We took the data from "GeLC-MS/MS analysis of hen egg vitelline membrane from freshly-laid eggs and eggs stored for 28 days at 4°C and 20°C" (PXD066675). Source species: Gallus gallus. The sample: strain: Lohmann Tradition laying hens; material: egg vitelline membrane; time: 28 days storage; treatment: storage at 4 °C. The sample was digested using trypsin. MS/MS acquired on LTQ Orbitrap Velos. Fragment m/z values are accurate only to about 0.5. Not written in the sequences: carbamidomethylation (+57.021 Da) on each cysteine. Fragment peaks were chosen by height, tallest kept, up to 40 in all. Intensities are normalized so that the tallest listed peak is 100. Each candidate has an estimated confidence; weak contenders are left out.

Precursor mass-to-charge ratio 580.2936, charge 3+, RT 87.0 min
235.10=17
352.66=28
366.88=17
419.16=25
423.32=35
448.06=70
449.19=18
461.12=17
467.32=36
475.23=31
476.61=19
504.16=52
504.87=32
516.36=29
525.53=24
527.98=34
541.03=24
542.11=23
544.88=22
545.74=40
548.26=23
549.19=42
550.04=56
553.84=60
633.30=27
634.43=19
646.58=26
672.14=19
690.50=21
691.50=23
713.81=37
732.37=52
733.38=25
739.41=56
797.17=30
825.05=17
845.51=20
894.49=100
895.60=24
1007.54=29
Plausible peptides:
1. DFKNQVLGM(ox)LETAEK, probability 99%
Modifications: oxidation on M9
Chemical formula: C75H123N19O26S
Calculated mass: 1737.8607 Da
Mass error: -1.0 ppm
Cleavages seen: 7 of 14
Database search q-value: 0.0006
Protein: Olfactomedin-like protein 3 (OLFML3, Q25C36)
Protein positions: 55-69
Matched peaks:
y6	690.50
y7++ +M(ox)	419.16
y8 +G	894.49
y9 +L	1007.54
y9++	504.16
y10++ +V	553.84
b5	633.30
b6++ +V	366.88
b7 +L	845.51
b7++	423.32
b9++ +GM(ox)	525.53
b11++ +LE	646.58
b14++ +TAE	797.17
y10-H2O++	544.88
b9-H2O++	516.36
a2	235.10
y8++ or y4	448.06
b6 or b13++	732.37
y8 isotope	895.60